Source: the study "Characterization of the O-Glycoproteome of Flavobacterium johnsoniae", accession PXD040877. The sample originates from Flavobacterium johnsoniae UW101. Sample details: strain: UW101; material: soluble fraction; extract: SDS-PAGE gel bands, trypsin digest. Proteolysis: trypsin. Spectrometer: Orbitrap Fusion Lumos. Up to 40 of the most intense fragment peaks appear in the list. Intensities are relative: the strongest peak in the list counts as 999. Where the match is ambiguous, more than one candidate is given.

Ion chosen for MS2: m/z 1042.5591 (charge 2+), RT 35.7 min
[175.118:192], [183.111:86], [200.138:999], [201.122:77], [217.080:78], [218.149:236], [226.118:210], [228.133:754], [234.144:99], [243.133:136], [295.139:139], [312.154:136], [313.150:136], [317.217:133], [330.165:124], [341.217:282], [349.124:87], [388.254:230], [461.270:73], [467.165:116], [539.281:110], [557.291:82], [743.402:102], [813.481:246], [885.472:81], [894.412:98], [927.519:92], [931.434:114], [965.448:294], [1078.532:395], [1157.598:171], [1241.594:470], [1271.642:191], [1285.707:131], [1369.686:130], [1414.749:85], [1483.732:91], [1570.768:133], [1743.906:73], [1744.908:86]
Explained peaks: 218.149 [y2], 317.217 [y3], 388.254 [y4], 813.481 [y8], 1285.707 [y12], 1414.749 [y13], 1743.906 [y16], 228.133 [b2], 341.217 [b3], 557.291 [b5], 927.519 [b8], 1157.598 [b10], 1271.642 [b11], 201.122 [y2-NH3], 539.281 [b5-H2O], 200.138 [a2], 217.080 [int. SE], 226.118 [int. PQ], 243.133 [int. EL], 295.139 [int. PQS-H2O], 312.154 [int. ISE-H2O], 313.150 [int. PQS], 330.165 [int. ISE], 1744.908 [y16 M+1]
Putative IDs:
1. NIISELEKTENPQSIAVAK [firm, 99%]
Mods: none; Precursor error: -6.0 ppm; Matched intensity: 66%; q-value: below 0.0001; Protein: Negative transcriptional regulator (Fjoh_0220, A5FNG6); Organism: Flavobacterium johnsoniae; Measured neutral mass: 2083.104 Da